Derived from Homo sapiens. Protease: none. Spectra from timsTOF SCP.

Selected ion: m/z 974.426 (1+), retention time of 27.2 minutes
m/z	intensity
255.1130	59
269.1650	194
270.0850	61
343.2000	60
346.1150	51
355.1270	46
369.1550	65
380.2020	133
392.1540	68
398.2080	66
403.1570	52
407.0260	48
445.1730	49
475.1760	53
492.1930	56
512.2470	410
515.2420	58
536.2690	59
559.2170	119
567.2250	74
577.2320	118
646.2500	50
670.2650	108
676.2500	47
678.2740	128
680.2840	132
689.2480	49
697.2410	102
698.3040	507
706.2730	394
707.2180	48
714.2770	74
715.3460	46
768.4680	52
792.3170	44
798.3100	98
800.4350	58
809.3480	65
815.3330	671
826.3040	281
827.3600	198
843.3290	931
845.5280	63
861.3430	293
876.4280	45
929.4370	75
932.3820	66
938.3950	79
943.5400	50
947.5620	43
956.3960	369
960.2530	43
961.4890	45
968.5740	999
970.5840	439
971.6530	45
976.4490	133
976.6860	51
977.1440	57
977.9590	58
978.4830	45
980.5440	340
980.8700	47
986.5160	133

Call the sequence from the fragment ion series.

The precursor ion (m/z 974.426, charge 1+) has a neutral mass of 973.419 Da.

The y series is read from the C-terminus and starts from water plus a proton (19.018):
y2 269.1650: +250.1472 = a mass that would fit H + L/I
y3 398.2080: +129.0430 = E
y4 512.2470: +114.0390 = N
y6 698.3040: +186.0570 = a mass that would fit A + D, or E + G
y7 827.3600: +129.0560 = E
Last y -> MH+ (whole peptide): 147.07 = F

From a start of one proton (1.007), the b ions read from the N-terminal end:
b ion 577.2320: +576.2247 = a stretch of undetermined residues
b ion 706.2730: +129.0410 = E
b ion 843.3290: +137.0560 = H
Step from the final b ion to the whole peptide (MH+ - H2O): 113.09 = L/I

Partial sequence: FE{186.0570}NEHL. Each L may be isoleucine.

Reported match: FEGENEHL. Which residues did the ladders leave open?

The gap of 186.0570 is GE, calculated 186.064.
The peptide's calculated mass is 973.414 Da.

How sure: 99%
Peaks accounted for:
| m/z | ion |
|---|---|
| 269.1650 | y2 |
| 380.2020 | y3-H2O |
| 398.2080 | y3 |
| 445.1730 | b4-H2O |
| 512.2470 | y4 |
| 559.2170 | b5-H2O |
| 577.2320 | b5 |
| 678.2740 | a6 |
| 689.2480 | b6-NH3 |
| 698.3040 | y6 |
| 706.2730 | b6 |
| 809.3480 | y7-H2O |
| 815.3330 | a7 |
| 826.3040 | b7-NH3 |
| 827.3600 | y7 |
| 843.3290 | b7 |
| 956.3960 | parent-H2O |